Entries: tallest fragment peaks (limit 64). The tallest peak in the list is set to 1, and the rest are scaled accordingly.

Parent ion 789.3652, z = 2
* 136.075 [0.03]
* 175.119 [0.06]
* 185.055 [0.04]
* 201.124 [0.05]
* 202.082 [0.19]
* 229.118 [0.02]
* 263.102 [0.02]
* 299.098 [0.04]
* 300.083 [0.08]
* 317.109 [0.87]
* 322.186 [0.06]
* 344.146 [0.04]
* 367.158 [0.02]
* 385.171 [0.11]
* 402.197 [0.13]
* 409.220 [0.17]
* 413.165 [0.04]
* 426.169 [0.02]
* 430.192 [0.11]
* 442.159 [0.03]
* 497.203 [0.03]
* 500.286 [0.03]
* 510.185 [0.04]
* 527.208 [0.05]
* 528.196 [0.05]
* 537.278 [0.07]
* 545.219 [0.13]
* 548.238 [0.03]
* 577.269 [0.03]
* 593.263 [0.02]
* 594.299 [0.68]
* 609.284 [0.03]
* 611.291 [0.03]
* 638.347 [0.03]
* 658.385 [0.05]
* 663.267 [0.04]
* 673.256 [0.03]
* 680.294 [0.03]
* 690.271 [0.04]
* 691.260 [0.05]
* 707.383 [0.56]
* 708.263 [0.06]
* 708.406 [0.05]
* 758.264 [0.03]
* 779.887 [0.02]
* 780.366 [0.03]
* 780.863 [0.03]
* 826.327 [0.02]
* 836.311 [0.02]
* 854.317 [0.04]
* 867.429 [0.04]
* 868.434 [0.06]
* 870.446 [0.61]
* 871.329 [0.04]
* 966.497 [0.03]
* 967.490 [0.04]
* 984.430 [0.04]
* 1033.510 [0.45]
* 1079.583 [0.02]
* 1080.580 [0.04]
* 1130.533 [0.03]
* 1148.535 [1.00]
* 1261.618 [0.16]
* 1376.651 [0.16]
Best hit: SNDIDYYLGQSFR
Confidence: very strong, 99%
Lower-ranked matches: nothing close
Modified residues: none
Chemical formula: C70H100N18O24
Precursor error: +0.0 ppm
Matched intensity: 86%
Observed mass: 1576.716 Da
Order not fixed by the main ion series: S1-N2
Matched peaks:
y1 +R	175.119
y2 +F	322.186
y3 +S	409.220
y4 +Q	537.278
y5 +G	594.299
y6 +L	707.383
y7 +Y	870.446
y8 +Y	1033.510
y9 +D	1148.535
y10 +I	1261.618
y11 +D	1376.651
b2 +SN	202.082
b3 +D	317.109
b4 +I	430.192
b5 +D	545.219
b8 +YYL	984.430
y5-17	577.269
y9-18	1130.533
b2-17	185.055
b3-18	299.098
b3-17	300.083
b4-17	413.165
b5-18	527.208
b5-17	528.196
b6-18	690.271
b6-17	691.260
b7-17	854.317
a4	402.197
p-18(2+)	780.366
int(DI-28)	201.124
int(DI)	229.118
int(DID)	344.146
int(DYY)	442.159
immonium Y	136.075
p-18(2+) M+1	780.863

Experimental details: Recorded for this sample: run type: standard. Fragmentation type: HCD. Source: synthetic peptides.